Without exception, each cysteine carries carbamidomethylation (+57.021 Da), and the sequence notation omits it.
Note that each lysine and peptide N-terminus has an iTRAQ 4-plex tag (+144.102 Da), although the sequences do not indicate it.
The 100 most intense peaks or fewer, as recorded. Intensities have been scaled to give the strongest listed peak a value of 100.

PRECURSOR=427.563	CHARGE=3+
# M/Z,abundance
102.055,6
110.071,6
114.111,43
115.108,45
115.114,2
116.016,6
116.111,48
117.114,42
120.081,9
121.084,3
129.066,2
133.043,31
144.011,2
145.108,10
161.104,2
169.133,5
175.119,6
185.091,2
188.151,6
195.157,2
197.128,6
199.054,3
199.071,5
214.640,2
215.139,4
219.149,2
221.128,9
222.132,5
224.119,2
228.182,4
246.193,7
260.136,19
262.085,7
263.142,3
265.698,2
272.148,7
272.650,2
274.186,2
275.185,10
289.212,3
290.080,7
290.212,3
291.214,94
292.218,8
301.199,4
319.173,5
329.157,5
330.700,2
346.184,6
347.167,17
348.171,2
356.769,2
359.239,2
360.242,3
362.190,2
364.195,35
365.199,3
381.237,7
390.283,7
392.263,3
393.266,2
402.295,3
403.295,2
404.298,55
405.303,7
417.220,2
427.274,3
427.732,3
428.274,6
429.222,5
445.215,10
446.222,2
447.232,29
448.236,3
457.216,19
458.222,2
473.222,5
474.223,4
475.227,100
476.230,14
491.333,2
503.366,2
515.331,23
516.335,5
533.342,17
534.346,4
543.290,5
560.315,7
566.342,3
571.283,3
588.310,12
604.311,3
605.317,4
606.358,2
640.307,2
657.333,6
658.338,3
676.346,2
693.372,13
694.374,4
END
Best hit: DSQICELK
Estimated probability: 99%
Other candidates: nothing close
Chemical formula: C48[13C]6H93N13[15N]2O18S | Calculated mass: 1279.6686 Da | Share of listed intensity explained: 72% | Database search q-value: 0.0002 | Measured neutral mass: 1279.667 Da | Order taken from the database: none
Fragment annotation: 475.227 = b3; 291.214 = y1; 404.298 = y2; 116.111 = reporter ion; 115.108 = reporter ion; 114.111 = reporter ion; 117.114 = reporter ion; 133.043 = imm(C(cam)); 447.232 = a3; 515.331 = y3-H2O; 457.216 = b3-H2O; 260.136 = b1; 533.342 = y3; 347.167 = b2; 476.230 = b3 M+1; 693.372 = y4; 588.310 = b4; 145.108 = intact tag; 292.218 = y1 M+1; 262.085 = int(CE-CO); 290.080 = int(CE); 560.315 = a4; 405.303 = y2 M+1; 102.055 = imm(E); 329.157 = b2-H2O; 319.173 = a2; 516.335 = y3-H2O M+1; 534.346 = y3 M+1; 694.374 = y4 M+1; 448.236 = a3 M+1; 571.283 = b4-NH3; 115.114 = reporter ion; 348.171 = b2 M+1; 458.222 = b3-H2O M+1; 274.186 = y1-NH3; 676.346 = y4-NH3

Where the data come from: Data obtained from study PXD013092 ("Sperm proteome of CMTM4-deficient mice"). Sample source (organism): Mus musculus. Sample conditions: material: sperm; itraq mix: Cmtm4 knockout and wild type. The peptides result from digestion with trypsin. The peptides were measured on Q Exactive.